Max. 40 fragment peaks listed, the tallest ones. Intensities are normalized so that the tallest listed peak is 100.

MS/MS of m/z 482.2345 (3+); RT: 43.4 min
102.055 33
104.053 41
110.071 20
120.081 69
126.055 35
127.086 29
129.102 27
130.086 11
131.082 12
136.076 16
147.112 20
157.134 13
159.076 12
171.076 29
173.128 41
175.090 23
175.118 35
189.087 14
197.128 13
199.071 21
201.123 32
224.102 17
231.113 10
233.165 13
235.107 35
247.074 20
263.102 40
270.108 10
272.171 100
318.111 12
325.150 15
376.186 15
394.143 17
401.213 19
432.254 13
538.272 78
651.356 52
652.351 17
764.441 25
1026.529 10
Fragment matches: 102.055 is a1, 104.053 is Imm-M, 110.071 is Imm-H, 120.081 is Imm-F, 131.082 is AS-CO internal, 159.076 is AS internal, 175.118 is y1, 235.107 is DF-CO internal, 247.074 is MD internal, 263.102 is DF internal, 270.108 is b3-H2O, 272.171 is y2, 376.186 is DFL internal, 394.143 is MDF internal, 401.213 is y3, 538.272 is y4, 651.356 is y5, 764.441 is y6, 1026.529 is y8
Putative peptide: EASMDFLLHEPR 99%
Elemental formula: C63H97N17O20S | Calculated monoisotopic mass: 1443.6816 Da | Mass error: +0.0 ppm | Protein: USP domain-containing protein (PCOR1329_LOCUS63775, A0ABN9W7W4) | Residues: 752-763 | Observed mass: 1443.682 Da | Order not fixed by the main ion series: E1-M4, D5-F6

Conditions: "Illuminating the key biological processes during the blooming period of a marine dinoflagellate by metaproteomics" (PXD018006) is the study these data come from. This one is from Prorocentrum donghaiense. Experimental condition: material: cells (field phytoplankton); setting: coastal sea, dinoflagellate bloom area; extract: tryptic peptides, high-pH reversed-phase fraction. Enzymatic digestion was performed using trypsin. The peptide ions were fragmented by HCD; the mass spectrometer was Q Exactive HF.